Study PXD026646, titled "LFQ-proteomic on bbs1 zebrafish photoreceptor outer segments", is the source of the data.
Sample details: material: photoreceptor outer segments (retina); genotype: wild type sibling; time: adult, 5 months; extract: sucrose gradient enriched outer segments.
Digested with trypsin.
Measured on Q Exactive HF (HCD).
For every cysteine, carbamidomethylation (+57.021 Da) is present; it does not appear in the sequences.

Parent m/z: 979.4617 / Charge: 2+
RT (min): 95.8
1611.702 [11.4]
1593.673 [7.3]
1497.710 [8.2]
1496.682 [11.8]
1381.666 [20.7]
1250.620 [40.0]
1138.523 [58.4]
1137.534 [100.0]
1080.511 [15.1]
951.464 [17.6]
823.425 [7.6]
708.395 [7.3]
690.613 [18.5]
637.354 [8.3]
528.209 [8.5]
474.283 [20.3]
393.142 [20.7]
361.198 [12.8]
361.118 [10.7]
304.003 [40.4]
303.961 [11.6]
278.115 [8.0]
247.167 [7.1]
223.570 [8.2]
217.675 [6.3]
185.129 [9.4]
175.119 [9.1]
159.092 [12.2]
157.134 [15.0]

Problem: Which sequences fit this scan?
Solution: ALYNDMLGEENAYLWR - 99%

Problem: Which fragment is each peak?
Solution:
- y1, 175.119
- y2, 361.198
- y3, 474.283
- y4, 637.354
- y7, 951.464
- y8, 1080.511
- y9, 1137.534
- y10, 1250.620
- y11, 1381.666
- y12, 1496.682
- b2, 185.129
- a2, 157.134
- int YN, 278.115
- int NDM, 361.118
- int YND, 393.142
- immonium W, 159.092